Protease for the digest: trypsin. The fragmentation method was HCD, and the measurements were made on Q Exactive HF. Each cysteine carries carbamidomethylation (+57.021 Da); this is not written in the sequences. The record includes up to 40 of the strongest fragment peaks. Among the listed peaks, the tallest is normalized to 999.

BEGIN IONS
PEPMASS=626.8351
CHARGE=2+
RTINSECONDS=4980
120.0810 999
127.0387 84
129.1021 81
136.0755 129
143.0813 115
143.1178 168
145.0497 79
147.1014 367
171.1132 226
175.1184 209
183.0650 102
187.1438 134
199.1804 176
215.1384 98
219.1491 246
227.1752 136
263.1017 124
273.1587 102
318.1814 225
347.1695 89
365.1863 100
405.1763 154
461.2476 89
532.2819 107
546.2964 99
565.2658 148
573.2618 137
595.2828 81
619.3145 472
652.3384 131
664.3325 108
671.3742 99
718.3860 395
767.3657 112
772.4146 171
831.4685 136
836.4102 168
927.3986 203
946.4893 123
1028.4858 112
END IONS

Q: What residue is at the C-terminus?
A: Residue: lysine (K).

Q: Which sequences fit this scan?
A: VAFVTAVAEM(+15.99)AK (confident)

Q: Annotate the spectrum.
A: 365.19 = y3 | 565.27 = y5 | 664.33 = y6 | 171.11 = b2 | 318.18 = b3 | 129.10 = y1-H2O | 671.37 = y7-CH4SO | 143.12 = a2 | 120.08 = F immonium

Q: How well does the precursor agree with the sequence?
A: Expected m/z 626.8339; deviation +1.9 ppm.

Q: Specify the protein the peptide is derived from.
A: PF16 (PF16, Q39587), residues 18 to 29 (shared; other genes: 1).